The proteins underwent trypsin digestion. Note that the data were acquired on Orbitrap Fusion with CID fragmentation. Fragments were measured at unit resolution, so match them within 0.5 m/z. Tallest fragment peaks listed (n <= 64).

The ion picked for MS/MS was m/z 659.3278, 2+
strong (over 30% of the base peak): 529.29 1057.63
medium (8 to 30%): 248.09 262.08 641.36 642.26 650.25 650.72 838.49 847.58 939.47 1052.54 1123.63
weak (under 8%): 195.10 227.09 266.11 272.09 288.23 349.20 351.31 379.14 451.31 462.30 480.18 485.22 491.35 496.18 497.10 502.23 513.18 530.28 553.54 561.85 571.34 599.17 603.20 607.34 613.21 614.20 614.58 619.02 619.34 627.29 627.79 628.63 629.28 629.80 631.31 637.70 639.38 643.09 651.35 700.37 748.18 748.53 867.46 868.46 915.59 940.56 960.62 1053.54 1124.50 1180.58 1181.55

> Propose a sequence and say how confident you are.
HGALTTGNDLYR (almost certain)

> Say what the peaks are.
451.31 y3, 838.49 y7, 939.47 y8, 1052.54 y9, 1123.63 y10, 1180.58 y11, 195.10 b2, 266.11 b3, 379.14 b4, 480.18 b5, 867.46 b9, 248.09 b3-H2O, 462.30 b5-H2O, 351.31 a4, 650.25 precursor-H2O 2+, 868.46 b9 M+1, 940.56 y8 M+1, 1053.54 y9 M+1, 1124.50 y10 M+1, 1181.55 y11 M+1

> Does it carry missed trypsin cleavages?
None.

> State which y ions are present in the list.
y3, y7, y8, y9, y10 and y11.

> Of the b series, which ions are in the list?
b2, b3, b4, b5 and b9.

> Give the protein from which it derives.
Thioredoxin domain-containing protein (AB1Y20_008877, A0AB34IV45), residues 289 to 300.